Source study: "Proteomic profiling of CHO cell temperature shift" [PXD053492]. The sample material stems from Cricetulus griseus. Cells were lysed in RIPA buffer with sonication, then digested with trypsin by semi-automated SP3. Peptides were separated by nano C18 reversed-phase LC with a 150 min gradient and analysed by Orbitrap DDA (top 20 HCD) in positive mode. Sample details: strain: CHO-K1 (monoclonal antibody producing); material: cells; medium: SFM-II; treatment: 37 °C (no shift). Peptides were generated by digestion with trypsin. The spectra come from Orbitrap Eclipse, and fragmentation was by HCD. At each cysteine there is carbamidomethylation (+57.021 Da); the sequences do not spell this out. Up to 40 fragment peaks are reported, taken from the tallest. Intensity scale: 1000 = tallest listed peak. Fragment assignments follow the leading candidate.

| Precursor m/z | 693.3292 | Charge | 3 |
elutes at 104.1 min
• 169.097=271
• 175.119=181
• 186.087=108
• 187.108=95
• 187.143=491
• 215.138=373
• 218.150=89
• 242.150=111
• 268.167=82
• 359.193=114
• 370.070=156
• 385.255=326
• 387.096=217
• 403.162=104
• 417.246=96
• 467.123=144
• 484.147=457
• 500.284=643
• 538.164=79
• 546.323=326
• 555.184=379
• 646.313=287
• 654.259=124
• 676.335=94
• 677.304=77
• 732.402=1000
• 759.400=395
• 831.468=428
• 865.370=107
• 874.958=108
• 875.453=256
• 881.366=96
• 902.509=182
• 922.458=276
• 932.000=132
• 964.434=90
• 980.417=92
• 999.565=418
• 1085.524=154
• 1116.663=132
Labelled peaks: [(175.119, "y1 +R"), (677.304, "y5"), (865.370, "y7 +GM"), (964.434, "y8 +V"), (186.087, "b2 +GQ")]
Peptide candidates:
1) GQLIAGM(ox)DQALVGMCVNER: 55%
2) GQLIAGMDQALVGM(ox)CVNER: 35%
Protein: peptidylprolyl isomerase (Fkbp9, G3HMQ0); Protein positions: 88-106; Observed mass: 2076.966 Da
Likely also present: EYQLNDSAAYYLNDLER (3+), giving y3 417.246, y5 646.313, y6 759.400, y7 922.458, y8 1085.524